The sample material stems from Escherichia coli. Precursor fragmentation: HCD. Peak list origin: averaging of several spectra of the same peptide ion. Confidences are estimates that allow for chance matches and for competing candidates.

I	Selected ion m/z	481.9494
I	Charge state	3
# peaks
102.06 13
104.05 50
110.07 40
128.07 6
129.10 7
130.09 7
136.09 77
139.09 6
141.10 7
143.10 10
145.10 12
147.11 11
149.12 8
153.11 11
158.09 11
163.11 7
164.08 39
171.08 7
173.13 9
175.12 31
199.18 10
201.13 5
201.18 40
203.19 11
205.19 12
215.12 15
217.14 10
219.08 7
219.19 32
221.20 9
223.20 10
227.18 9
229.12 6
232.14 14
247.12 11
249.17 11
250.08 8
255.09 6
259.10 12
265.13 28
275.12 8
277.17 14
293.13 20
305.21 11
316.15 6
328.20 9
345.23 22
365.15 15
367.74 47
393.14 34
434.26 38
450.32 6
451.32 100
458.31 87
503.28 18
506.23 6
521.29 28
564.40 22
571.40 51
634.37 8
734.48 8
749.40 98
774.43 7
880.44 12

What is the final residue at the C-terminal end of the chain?
Lysine, i.e. K.

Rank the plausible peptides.
(itraq8)-ESLDMIK(itraq8) - confident

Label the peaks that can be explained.
451.32 = y1; 564.40 = y2; 434.26 = b1; 521.29 = b2; 634.37 = b3; 749.40 = b4; 880.44 = b5; 503.28 = b2-18; 316.15 = int. SLD; 102.06 = imm. E; 104.05 = imm. M; 305.21 = tag ion

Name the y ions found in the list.
y1 and y2.